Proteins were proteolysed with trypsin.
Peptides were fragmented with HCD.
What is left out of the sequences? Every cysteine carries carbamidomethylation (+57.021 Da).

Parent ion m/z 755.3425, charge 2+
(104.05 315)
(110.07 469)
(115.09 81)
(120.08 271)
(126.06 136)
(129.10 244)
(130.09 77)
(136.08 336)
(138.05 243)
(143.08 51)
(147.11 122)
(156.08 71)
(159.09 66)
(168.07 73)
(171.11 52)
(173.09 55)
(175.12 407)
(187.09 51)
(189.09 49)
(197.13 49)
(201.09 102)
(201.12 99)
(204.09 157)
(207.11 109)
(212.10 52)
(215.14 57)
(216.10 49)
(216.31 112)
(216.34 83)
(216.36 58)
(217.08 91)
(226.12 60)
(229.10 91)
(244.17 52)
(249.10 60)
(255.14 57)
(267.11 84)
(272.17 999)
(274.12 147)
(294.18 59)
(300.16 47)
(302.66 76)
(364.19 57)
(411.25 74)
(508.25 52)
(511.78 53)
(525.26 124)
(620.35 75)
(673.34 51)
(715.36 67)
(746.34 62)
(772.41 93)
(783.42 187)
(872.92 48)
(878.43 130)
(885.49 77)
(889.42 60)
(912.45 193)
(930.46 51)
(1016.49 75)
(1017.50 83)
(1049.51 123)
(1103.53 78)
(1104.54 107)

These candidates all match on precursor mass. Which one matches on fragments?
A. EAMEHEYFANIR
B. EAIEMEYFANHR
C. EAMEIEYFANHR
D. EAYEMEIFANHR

A, i.e. EAMEHEYFANIR.

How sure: 0.99
Identified fragments: y(1) (175.12), y(5) (620.35), y(6) (783.42), y(7) (912.45), y(8) (1049.51), y(8)^2+ (525.26), b(2) (201.09), a(2) (173.09), parent-18^2+ (746.34), immonium M (104.05), immonium H (110.07), immonium F (120.08), immonium Y (136.08)